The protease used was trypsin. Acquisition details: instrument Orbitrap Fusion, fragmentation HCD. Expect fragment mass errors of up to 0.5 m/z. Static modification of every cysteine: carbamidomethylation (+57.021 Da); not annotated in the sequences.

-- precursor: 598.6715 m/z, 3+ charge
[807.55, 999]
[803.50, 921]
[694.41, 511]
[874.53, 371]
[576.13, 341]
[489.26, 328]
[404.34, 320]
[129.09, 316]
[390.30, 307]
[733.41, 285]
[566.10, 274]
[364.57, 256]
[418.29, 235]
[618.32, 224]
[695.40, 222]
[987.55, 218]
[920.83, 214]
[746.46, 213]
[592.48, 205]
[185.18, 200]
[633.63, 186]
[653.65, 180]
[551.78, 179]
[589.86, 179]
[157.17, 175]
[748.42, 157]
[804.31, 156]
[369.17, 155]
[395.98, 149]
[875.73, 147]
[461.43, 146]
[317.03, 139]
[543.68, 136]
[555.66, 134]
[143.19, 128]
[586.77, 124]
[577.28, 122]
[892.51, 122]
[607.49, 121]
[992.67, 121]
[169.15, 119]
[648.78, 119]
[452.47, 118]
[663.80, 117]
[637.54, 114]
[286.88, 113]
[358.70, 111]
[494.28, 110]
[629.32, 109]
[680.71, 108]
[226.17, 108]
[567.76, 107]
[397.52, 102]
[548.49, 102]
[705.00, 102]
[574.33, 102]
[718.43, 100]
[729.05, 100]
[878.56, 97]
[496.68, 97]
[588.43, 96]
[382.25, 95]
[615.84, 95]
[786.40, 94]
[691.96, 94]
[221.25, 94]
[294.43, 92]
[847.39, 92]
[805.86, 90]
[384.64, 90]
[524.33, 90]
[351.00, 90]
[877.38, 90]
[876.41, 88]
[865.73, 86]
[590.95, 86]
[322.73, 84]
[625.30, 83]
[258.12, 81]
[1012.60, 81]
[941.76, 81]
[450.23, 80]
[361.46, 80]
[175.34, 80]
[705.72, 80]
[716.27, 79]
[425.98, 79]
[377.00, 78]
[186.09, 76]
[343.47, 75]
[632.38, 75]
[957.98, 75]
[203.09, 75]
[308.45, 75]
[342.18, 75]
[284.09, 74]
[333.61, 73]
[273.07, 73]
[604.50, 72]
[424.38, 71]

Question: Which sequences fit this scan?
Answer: VRNPGIGIIAGQEATAAR 0.99

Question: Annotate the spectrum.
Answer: 418.29 y4, 489.26 y5, 618.32 y6, 746.46 y7, 803.50 y8, 874.53 y9, 987.55 y10, 494.28 y10^2, 129.09 b2^2, 524.33 b5, 694.41 b7, 807.55 b8, 404.34 b8^2, 653.65 b13^2, 157.17 y1-H2O, 786.40 y8-NH3, 342.18 a3, 695.40 b7 13C, 804.31 y8 13C